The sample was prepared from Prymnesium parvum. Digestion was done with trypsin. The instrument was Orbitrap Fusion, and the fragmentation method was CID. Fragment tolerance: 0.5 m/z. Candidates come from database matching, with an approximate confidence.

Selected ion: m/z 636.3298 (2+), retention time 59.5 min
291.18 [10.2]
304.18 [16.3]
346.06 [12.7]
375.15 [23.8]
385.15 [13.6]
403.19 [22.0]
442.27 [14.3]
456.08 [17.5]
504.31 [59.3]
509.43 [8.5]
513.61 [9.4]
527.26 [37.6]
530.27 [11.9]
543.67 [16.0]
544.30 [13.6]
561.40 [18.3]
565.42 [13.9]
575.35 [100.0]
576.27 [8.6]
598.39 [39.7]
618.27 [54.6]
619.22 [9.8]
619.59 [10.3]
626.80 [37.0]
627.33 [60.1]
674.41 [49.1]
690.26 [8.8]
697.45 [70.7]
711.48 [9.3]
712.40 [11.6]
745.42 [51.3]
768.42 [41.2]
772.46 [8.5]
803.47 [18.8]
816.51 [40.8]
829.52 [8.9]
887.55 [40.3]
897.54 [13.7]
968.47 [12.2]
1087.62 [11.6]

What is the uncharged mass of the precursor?
1270.645 Da, which is the difference m/z − 1.00728 multiplied by 2.

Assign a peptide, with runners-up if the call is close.
LAAEAAAVAEAER - 0.99

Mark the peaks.
ion	m/z
y2	304.18
y3	375.15
b4	385.15
y4	504.31
b6	527.26
y11^2	544.30
y5	575.35
y5 M+1	576.27
b7	598.39
prec-18^2	627.33
y6	674.41
b8	697.45
y7	745.42
b9	768.42
y8	816.51
y9	887.55
b10	897.54
b11	968.47
y11	1087.62

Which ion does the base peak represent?
The ion observed at m/z 575.35 is y5. It represents the last 5 residues (AEAER), charge 1+.

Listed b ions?
b4, b6, b7, b8, b9, b10 and b11.